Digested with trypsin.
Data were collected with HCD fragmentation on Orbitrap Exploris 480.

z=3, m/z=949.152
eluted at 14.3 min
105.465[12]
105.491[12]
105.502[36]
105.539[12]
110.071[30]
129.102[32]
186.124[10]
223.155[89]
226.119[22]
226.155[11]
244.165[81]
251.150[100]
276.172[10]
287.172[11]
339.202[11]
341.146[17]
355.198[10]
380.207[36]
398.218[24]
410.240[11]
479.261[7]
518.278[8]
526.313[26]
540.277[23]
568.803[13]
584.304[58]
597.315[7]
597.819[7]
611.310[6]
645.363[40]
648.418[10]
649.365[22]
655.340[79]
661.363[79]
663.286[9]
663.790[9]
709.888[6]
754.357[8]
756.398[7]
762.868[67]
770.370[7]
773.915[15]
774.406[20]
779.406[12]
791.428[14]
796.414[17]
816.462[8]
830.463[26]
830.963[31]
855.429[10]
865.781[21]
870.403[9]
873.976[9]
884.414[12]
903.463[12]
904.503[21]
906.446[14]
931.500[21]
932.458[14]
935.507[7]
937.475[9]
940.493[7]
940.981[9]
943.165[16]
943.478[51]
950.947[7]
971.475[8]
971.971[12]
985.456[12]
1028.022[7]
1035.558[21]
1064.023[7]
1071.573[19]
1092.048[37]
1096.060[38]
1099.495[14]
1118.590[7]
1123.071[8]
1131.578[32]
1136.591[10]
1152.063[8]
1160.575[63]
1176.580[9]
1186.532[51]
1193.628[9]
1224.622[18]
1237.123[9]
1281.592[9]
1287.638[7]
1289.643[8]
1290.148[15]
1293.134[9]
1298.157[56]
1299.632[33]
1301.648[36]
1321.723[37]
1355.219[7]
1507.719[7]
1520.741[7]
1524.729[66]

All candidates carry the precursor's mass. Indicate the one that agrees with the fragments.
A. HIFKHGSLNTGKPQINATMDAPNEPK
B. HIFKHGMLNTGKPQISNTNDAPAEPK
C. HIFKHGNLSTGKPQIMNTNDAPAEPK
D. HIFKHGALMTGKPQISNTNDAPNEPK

D, i.e. HIFKHGALMTGKPQISNTNDAPNEPK.

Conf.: 0.99
Fragment assignments:
  244.17 y2
  584.30 y5
  655.34 y6
  770.37 y7
  884.41 y8
  985.46 y9
  1099.50 y10
  1186.53 y11
  1299.63 y12
  1524.73 y14
  762.87 y14(2+)
  855.43 y16(2+)
  971.48 y18(2+)
  1028.02 y19(2+)
  1092.05 y21(2+)
  1160.58 y22(2+)
  1224.62 y23(2+)
  1298.16 y24(2+)
  903.46 y25(3+)
  251.15 b2
  398.22 b3
  526.31 b4
  791.43 b7
  904.50 b8
  1035.56 b9
  518.28 b9(2+)
  1136.59 b10
  568.80 b10(2+)
  1193.63 b11
  597.32 b11(2+)
  1321.72 b12
  661.36 b12(2+)
  709.89 b13(2+)
  773.92 b14(2+)
  830.46 b15(2+)
  873.98 b16(2+)
  1096.06 b20(2+)
  1131.58 b21(2+)
  1237.12 b23(2+)
  1301.65 b24(2+)
  129.10 y1-H2O
  226.16 y2-H2O
  355.20 y3-H2O
  1281.59 y12-H2O
  1507.72 y14-NH3
  754.36 y14-NH3(2+)
  1152.06 y22-NH3(2+)
  1289.64 y24-NH3(2+)
  380.21 b3-H2O
  645.36 b5-H2O
  774.41 b7-NH3
  1118.59 b10-H2O
  1176.58 b11-NH3
  1123.07 b21-NH3(2+)
  1293.13 b24-NH3(2+)
  223.16 a2
  943.17 prec-H2O(3+)
  943.48 prec-NH3(3+)
  186.12 int GK
  226.12 int PQ
  276.17 int FK
  287.17 int TGK
  339.20 int PQI
  341.15 int PNE
  540.28 int PQISN
  110.07 immonium H
  597.82 b11(2+) M+1
  830.96 b15(2+) M+1
  971.97 y18(2+) M+1
  1290.15 y24-NH3(2+) M+1